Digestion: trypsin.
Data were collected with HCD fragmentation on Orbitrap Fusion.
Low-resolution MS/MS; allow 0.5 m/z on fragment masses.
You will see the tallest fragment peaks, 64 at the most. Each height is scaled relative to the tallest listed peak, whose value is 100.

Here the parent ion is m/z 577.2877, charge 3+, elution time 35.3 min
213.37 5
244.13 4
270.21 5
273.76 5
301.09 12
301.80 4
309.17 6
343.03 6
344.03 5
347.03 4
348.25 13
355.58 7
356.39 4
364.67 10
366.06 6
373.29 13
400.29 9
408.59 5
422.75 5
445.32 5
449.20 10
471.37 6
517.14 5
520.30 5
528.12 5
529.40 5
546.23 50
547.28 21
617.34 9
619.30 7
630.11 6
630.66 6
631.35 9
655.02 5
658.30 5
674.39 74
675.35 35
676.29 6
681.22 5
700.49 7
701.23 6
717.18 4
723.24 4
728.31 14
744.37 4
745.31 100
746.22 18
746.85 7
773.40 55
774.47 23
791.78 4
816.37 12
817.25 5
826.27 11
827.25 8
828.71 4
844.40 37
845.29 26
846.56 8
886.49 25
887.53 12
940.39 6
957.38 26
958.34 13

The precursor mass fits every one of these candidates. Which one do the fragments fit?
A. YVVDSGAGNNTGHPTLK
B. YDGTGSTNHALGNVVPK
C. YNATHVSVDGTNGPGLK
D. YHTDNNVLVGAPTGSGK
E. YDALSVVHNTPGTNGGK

YHTDNNVLVGAPTGSGK, candidate D. For the b and y ions, the match counts are 0 for A, 3 for B, 6 for C, 17 for D and 4 for E.

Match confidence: 0.99
What each peak is: 348.25: y4 | 449.20: y5 | 546.23: y6 | 617.34: y7 | 309.17: y7^2+ | 674.39: y8 | 773.40: y9 | 886.49: y10 | 301.09: b2 | 517.14: b4 | 631.35: b5 | 745.31: b6 | 373.29: b6^2+ | 844.40: b7 | 957.38: b8 | 728.31: b6-17 | 826.27: b7-18 | 940.39: b8-17 | 816.37: a7 | 547.28: y6 isotope | 675.35: y8 isotope | 746.22: b6 isotope | 774.47: y9 isotope | 887.53: y10 isotope | 958.34: b8 isotope